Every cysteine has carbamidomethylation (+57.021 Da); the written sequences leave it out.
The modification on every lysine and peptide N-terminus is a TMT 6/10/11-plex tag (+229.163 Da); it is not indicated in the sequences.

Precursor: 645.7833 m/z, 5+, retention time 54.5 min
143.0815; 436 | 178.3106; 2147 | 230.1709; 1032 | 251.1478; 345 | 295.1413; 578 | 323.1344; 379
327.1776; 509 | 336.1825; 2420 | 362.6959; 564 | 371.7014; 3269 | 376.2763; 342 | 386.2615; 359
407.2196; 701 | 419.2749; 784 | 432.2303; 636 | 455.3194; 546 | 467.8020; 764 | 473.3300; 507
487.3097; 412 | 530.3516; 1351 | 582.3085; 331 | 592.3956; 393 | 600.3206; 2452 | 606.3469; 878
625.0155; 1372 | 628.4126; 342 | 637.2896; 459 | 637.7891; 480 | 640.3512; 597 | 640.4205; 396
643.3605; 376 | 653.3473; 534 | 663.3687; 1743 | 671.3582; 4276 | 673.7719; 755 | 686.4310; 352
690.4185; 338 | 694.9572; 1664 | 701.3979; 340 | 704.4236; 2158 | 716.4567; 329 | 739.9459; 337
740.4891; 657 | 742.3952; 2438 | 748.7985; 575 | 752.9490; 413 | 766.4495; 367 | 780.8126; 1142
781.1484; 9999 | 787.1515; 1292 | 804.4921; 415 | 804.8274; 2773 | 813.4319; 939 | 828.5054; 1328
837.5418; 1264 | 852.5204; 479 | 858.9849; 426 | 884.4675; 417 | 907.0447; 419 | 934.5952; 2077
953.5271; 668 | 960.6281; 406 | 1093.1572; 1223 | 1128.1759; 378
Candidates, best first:
1) DSPAAAAAPD(-18.01)GATATKPKPPPIGPK (low)
2) DSPAAAAAPDGAT(-18.01)ATKPKPPPIGPK (very low)
3) DSPAAAAAPDGATAT(-18.01)KPKPPPIGPK (very low)
The site of the modification is ambiguous.
Fragment annotation, taking the likeliest candidate:
143.0815; 436 internal-AA | 178.3106; 2147 unknown | 230.1709; 1032 whole tag | 251.1478; 345 unknown | 295.1413; 578 unknown | 323.1344; 379 internal-APD(-18.01)G
327.1776; 509 unknown | 336.1825; 2420 unknown | 362.6959; 564 unknown | 371.7014; 3269 unknown | 376.2763; 342 y1 | 386.2615; 359 unknown
407.2196; 701 unknown | 419.2749; 784 y6^2 | 432.2303; 636 b2 | 455.3194; 546 y2-18 | 467.8020; 764 y7^2 | 473.3300; 507 y2
487.3097; 412 unknown | 530.3516; 1351 y3 | 582.3085; 331 b4-18 | 592.3956; 393 unknown | 600.3206; 2452 b4 | 606.3469; 878 unknown
625.0155; 1372 unknown | 628.4126; 342 unknown | 637.2896; 459 unknown | 637.7891; 480 unknown | 640.3512; 597 unknown | 640.4205; 396 unknown
643.3605; 376 a5 | 653.3473; 534 b5-18 | 663.3687; 1743 unknown | 671.3582; 4276 b5 | 673.7719; 755 y13^3 | 686.4310; 352 unknown
690.4185; 338 unknown | 694.9572; 1664 y9^2 | 701.3979; 340 unknown | 704.4236; 2158 unknown | 716.4567; 329 y15^3 | 739.9459; 337 unknown
740.4891; 657 y5 | 742.3952; 2438 b6 | 748.7985; 575 y16^3 | 752.9490; 413 unknown | 766.4495; 367 unknown | 780.8126; 1142 unknown
781.1484; 9999 y17^3 | 787.1515; 1292 unknown | 804.4921; 415 unknown | 804.8274; 2773 y18^3 | 813.4319; 939 b7 | 828.5054; 1328 y19^3
837.5418; 1264 y6 | 852.5204; 479 unknown | 858.9849; 426 unknown | 884.4675; 417 b8 | 907.0447; 419 unknown | 934.5952; 2077 y7
953.5271; 668 unknown | 960.6281; 406 unknown | 1093.1572; 1223 unknown | 1128.1759; 378 unknown

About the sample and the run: The sample was prepared from Arabidopsis thaliana. Recorded for this sample: strain: Col-4; material: seedlings; genotype: wild type; medium: half-strength Murashige and Skoog, 1% sucrose, agar; fraction: 5. Proteolysis was carried out with trypsin. Acquisition details: instrument Orbitrap Fusion Lumos, fragmentation HCD.